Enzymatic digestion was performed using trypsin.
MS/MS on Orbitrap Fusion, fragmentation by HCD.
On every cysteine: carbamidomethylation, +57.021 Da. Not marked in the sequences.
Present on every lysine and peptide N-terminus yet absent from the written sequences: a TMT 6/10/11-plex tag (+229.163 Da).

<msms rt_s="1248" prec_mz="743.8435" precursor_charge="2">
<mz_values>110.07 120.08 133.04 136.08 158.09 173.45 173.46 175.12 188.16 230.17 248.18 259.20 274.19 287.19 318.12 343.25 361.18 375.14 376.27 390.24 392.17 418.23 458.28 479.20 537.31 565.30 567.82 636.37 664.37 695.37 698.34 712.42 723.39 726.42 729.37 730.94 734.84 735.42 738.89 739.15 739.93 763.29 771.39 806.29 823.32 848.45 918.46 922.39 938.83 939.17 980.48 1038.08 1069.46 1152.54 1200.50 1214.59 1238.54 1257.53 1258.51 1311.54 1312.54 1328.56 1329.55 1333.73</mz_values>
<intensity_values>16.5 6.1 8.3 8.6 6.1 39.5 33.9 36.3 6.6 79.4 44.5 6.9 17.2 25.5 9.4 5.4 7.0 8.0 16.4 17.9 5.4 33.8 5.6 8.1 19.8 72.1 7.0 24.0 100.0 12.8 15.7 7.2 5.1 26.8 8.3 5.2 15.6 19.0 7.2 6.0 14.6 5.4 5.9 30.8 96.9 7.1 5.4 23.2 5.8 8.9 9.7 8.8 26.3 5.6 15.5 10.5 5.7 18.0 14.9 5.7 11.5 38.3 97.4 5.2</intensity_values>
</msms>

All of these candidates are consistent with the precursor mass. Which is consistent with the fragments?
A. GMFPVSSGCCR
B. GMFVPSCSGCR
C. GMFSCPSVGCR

Final answer: B, GMFVPSCSGCR. Number of matched b and y ions: 9 for A, 13 for B and 9 for C.

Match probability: 0.99
Assigned peaks:
120.08  imm. F
133.04  imm. C(cam)
158.09  y1-NH3
175.12  y1
230.17  cleaved tag
259.20  a1
287.19  b1
318.12  y2-NH3
375.14  y3-NH3
390.24  a2
392.17  y3
418.23  b2
479.20  y4
537.31  a3
565.30  b3
636.37  a4
664.37  b4
734.84  precursor-H2O^2
806.29  y7-NH3
823.32  y7
848.45  b6
922.39  y8
1069.46  y9
1152.54  b9
1200.50  y10